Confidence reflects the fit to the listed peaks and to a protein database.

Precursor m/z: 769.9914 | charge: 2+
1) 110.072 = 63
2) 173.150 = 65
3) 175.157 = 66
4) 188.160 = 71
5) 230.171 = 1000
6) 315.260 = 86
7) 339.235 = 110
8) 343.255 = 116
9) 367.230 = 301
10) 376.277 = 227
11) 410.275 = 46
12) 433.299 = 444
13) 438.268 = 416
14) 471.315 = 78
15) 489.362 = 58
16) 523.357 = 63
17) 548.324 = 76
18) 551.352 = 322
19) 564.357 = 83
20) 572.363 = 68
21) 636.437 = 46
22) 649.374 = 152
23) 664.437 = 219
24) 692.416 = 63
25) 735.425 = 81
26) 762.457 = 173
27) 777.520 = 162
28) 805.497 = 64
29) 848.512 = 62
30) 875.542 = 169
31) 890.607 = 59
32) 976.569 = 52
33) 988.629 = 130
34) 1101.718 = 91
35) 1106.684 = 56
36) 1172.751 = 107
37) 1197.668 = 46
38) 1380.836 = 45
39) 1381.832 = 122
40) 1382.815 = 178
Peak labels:
mz,ion
376.277,y1 +K[+229.1629]
433.299,y2 +G
548.324,y3 +D
649.374,y4 +T
762.457,y5 +L
875.542,y6 +L
988.629,y7 +I
1101.718,y8 +I
1172.751,y9 +A
367.230,b1 +[+229.1629]-H
438.268,b2 +A
551.352,b3 +I
664.437,b4 +I
777.520,b5 +L
890.607,b6 +L
1106.684,b8 +TD
339.235,a1
410.275,a2
523.357,a3
636.437,a4
110.072,H immonium
230.171,whole tag
What it could be:
#1 [+229.1629]-HAIILLTDGK[+229.1629]: 99%
PTMs: a TMT 6/10/11-plex tag on the N-terminus and a TMT 6/10/11-plex tag on K10; Molecular formula: C65[13C]8H125N15[15N]2O18; Calculated mass: 1537.9598 Da; Matched intensity: 76%; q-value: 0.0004

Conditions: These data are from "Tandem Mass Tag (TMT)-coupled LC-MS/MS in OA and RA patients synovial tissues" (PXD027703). The sample under study is from Homo sapiens. Recorded for this sample: run type: fraction series; material: synovial tissue; mixed groups: rheumatoid arthritis pools and osteoarthritis pools; extract: high pH reversed-phase peptide fraction. The peptides come from proteins digested with trypsin. Instrument: Q Exactive, HCD.